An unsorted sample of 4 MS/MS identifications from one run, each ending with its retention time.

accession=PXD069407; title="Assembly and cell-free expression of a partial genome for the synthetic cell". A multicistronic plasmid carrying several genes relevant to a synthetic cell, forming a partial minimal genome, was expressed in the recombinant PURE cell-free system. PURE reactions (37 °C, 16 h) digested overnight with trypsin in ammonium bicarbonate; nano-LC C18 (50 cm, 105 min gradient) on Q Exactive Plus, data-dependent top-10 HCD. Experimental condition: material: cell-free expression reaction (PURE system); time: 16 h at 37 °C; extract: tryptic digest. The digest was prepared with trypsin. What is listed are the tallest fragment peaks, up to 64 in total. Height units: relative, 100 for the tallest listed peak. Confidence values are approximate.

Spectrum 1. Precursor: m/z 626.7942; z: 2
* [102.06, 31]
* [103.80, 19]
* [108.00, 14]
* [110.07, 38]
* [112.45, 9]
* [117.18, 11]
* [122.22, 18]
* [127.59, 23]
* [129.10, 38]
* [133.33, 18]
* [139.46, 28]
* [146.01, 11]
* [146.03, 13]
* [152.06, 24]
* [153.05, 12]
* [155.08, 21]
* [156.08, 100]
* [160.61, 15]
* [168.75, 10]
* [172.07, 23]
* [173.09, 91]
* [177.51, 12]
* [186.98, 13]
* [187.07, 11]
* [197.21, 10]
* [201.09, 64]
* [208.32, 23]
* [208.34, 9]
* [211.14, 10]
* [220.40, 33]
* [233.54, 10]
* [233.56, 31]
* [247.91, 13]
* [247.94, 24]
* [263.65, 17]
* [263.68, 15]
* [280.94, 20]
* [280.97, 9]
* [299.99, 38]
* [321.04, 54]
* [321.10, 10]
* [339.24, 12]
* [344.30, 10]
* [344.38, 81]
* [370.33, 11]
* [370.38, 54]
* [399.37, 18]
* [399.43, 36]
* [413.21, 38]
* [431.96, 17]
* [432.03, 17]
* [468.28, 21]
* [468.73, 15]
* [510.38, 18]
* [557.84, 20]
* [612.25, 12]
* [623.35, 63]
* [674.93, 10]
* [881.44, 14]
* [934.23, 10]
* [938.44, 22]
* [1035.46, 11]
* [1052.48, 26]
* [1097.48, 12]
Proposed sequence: AENGEEPIKEH
Conf.: very high
Alternative assignments: none close
Fragment assignments:
102.06	Imm-E
110.07	Imm-H
156.08	y1+
173.09	a2+
201.09	b2+
339.24	internal PIK
413.21	y3+
468.28	internal EPIK
623.35	y5+
881.44	y7+
938.44	y8+
1035.46	y9-NH3+
1052.48	y9+
Recorded at 26.2 min

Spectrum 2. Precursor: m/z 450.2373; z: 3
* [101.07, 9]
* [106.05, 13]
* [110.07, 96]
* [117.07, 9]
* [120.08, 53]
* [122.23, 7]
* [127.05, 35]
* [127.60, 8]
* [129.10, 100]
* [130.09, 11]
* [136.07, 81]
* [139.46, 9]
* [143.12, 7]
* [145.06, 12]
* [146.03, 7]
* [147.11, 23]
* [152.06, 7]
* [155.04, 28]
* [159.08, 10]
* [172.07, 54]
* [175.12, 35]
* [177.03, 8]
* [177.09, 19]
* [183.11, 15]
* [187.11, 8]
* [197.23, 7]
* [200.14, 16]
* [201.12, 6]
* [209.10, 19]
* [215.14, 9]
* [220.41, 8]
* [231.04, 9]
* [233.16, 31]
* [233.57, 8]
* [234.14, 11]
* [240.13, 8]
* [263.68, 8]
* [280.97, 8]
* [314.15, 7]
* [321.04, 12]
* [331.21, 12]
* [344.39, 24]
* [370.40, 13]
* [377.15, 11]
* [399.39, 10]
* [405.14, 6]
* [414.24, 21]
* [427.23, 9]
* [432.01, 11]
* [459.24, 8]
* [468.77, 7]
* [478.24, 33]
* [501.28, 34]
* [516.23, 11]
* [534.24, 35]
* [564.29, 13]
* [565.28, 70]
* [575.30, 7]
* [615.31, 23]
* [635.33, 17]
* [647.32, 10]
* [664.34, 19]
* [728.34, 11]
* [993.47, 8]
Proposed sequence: KQVSDGVAHIHAS
Conf.: very high
Alternative assignments: none close
Fragment assignments:
101.07	Imm-Q
106.05	y1+
110.07	Imm-H
120.08	b2-H2O++
159.08	y2-H2O+
177.09	y2+
240.13	b2-NH3+
314.15	y3+
427.23	y4+
459.24	internal AHIH
564.29	y5+
615.31	b6+
635.33	y6+
993.47	y10+
Recorded at 32.1 min

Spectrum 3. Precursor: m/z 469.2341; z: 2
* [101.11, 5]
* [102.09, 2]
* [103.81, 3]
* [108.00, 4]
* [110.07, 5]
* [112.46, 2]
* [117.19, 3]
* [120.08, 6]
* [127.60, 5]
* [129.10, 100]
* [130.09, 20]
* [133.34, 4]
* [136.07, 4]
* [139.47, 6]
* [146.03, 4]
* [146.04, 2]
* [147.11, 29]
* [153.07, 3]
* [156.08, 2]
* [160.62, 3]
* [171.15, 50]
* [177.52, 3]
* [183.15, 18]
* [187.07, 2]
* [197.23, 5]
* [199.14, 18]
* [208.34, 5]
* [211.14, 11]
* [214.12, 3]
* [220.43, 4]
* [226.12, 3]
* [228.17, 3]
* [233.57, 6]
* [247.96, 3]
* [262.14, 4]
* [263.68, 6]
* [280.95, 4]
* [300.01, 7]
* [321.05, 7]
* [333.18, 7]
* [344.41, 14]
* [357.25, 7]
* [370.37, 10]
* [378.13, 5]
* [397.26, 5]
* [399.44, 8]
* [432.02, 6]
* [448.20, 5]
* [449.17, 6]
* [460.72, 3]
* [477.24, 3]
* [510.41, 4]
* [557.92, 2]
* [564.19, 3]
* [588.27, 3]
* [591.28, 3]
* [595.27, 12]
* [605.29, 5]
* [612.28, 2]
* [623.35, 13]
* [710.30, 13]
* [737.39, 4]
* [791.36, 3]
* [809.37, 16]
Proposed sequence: KVDFDADK
Conf.: very high
Alternative assignments: none close
Fragment assignments:
101.11	a1+
120.08	Imm-F
129.10	y1-H2O+
130.09	y1-NH3+
147.11	y1+
211.14	b2-NH3+
228.17	b2+
262.14	y2+
333.18	y3+
378.13	internal DFD
448.20	y4+
449.17	internal DFDA
460.72	parent-NH3++
588.27	b5-NH3+
595.27	y5+
605.29	b5+
710.30	y6+
791.36	b7+
809.37	y7+
Recorded at 31.7 min

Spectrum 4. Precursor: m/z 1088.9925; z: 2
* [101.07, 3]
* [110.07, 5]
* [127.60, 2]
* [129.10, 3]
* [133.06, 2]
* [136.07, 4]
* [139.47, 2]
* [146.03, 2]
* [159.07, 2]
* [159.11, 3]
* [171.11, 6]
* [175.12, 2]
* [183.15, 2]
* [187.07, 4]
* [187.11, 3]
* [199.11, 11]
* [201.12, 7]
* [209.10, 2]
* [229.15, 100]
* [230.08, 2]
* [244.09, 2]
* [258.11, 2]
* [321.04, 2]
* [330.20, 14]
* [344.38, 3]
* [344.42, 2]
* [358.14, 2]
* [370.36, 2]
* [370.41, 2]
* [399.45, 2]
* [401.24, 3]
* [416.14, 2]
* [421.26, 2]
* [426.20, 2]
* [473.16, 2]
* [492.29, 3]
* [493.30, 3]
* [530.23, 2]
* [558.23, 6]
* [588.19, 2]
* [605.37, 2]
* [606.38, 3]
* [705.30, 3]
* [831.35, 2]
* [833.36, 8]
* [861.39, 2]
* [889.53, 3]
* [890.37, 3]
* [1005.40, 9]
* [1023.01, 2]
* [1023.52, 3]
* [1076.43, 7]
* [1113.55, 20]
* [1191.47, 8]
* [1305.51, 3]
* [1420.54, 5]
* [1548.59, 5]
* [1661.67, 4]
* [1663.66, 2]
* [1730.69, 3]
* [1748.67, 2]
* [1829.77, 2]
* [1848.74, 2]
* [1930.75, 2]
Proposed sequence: DAAYHFQGDADNDQLSVTPL
Conf.: very high
Alternative assignments: none close
Fragment assignments:
101.07	Imm-Q
110.07	Imm-H
136.07	Imm-Y
159.07	a2+
159.11	internal SV-CO
171.11	internal TP-CO
187.07	b2+
187.11	internal SV
199.11	internal TP
201.12	internal LS
229.15	y2+
230.08	internal DN
244.09	internal DQ
258.11	b3+
330.20	y3+
358.14	internal NDQ
401.24	internal LSVT
416.14	internal DADN
473.16	internal DNDQ
530.23	a5+
558.23	b5+
705.30	b6+
831.35	b15++
833.36	b7+
890.37	b8+
1005.40	b9+
1076.43	b10+
1191.47	b11+
1305.51	b12+
1420.54	b13+
1548.59	b14+
1661.67	b15+
1730.69	b16-H2O+
1829.77	b17-H2O+
Recorded at 98.0 min